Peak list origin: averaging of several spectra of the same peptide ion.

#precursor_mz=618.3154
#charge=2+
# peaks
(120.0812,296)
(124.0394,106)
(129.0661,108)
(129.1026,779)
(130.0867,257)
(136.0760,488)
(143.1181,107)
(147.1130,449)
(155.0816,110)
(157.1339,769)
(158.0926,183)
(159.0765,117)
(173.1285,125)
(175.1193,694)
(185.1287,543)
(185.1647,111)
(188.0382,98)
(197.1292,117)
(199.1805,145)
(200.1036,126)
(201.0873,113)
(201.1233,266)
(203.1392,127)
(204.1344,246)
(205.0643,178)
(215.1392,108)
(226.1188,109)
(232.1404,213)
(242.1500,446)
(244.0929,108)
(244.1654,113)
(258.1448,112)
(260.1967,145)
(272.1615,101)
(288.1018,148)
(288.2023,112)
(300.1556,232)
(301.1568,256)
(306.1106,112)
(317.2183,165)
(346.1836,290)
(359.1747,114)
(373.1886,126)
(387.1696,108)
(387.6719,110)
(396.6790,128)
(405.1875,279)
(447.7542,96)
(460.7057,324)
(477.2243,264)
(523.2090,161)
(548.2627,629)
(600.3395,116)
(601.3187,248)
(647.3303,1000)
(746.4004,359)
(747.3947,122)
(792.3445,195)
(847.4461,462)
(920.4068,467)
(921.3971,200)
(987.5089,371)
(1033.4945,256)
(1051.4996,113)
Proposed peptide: ALGM[Oxidation]TVVAMGGGR
Confidence: 99%
PTMs: oxidation on M4
Theoretical neutral mass: 1234.6162 Da
Bond coverage: 10 of 12
Annotation: 175.1193 y1 +R, 232.1404 y2 +G, 346.1836 y4 +GG, 477.2243 y5 +M, 548.2627 y6 +A, 647.3303 y7 +V, 746.4004 y8 +V, 847.4461 y9 +T, 1051.4996 y11 +GM[Oxidation], 185.1287 b2 +AL, 242.1500 b3 +G, 158.0926 y1-17, 987.5089 y11-64, 1033.4945 y11-18, 157.1339 a2, 288.1018 GM[Oxidation]T-18 internal, 306.1106 GM[Oxidation]T internal, 359.1747 VAMG internal, 747.3947 y8 iso1

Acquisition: Origin (species): Escherichia coli. Fragmentation used: HCD.